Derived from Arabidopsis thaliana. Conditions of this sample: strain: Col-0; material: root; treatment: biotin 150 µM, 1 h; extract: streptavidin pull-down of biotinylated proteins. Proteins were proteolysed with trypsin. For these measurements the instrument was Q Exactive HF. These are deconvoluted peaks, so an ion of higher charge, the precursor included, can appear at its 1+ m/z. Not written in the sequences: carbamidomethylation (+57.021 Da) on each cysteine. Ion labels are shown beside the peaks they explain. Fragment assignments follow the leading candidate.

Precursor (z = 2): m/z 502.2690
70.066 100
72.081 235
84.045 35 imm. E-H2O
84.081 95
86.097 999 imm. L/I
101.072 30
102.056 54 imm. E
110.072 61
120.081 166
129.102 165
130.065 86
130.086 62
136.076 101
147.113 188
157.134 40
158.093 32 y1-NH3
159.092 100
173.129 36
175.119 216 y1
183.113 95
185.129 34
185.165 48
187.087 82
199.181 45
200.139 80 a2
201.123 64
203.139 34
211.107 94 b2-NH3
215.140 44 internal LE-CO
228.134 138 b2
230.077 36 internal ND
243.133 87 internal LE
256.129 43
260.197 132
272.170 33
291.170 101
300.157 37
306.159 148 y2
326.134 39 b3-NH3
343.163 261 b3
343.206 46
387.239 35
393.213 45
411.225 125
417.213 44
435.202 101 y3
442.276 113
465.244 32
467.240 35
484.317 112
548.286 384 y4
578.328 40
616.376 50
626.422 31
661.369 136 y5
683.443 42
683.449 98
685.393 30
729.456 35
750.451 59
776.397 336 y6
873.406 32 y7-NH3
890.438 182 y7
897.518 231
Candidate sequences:
#1 LNDILEMR: 99%
Theoretical neutral mass: 1002.5168 Da; Precursor mass error: +6.6 ppm; Explained intensity: 50%; Backbone bonds with an ion: 7 of 7; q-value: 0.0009; Observed mass: 1002.523 Da; Residues the ladder does not order: none